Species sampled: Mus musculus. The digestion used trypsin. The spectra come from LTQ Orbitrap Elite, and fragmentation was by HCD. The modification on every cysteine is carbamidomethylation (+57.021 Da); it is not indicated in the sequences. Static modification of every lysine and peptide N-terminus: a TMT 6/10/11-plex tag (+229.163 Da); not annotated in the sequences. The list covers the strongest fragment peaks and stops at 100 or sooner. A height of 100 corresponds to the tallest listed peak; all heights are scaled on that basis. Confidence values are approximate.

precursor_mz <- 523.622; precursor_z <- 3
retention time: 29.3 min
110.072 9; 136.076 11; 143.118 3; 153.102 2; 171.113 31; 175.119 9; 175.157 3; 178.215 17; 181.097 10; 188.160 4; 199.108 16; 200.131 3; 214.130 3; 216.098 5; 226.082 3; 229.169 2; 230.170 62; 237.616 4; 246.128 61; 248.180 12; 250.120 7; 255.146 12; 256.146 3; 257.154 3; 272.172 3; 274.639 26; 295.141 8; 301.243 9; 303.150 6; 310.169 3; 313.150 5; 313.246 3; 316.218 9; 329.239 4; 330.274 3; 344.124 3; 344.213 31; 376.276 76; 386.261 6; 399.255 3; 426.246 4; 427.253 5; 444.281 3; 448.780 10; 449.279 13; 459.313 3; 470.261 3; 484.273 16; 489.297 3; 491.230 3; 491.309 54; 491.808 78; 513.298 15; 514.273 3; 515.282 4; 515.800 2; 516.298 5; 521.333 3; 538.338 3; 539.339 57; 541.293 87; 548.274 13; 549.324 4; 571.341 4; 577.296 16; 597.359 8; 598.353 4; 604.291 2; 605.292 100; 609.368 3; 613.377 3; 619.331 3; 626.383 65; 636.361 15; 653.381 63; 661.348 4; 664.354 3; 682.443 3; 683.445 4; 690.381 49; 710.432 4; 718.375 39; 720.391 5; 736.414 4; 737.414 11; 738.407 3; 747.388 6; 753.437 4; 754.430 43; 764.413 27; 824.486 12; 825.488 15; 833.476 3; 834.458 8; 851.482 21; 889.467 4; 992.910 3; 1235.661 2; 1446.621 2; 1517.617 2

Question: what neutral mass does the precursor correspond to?
Neutral mass = 3 × (m/z − 1.00728) = 1567.844 Da.

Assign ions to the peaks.
b4 at 605.29; b4-CH4SO at 541.29; y1 at 376.28; y3 at 653.38; whole tag at 230.17; y2 at 539.34; a5 at 690.38; y4 at 754.43; b5 at 718.38; b1 at 344.21; y5 at 851.48; b3-CH4SO at 484.27; a4 at 577.30; y3-NH3 at 636.36; b3 at 548.27; Y immonium at 136.08; a1 at 316.22; internal PTN-H2O at 295.14; y5-NH3 at 834.46; b2-CH4SO at 427.25; internal PTN at 313.15; y5++ at 426.25; y4-H2O at 736.41; y2-H2O at 521.33; y5-H2O at 833.48

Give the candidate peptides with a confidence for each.
* NM[+15.9949]GGIPTNYK: 99%

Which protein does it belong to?
Succinate dehydrogenase [ubiquinone] flavoprotein subunit, mitochondrial (Sdha, Q8K2B3), residues 409 to 418.

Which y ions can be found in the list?
y1, y2, y3, y4 and y5.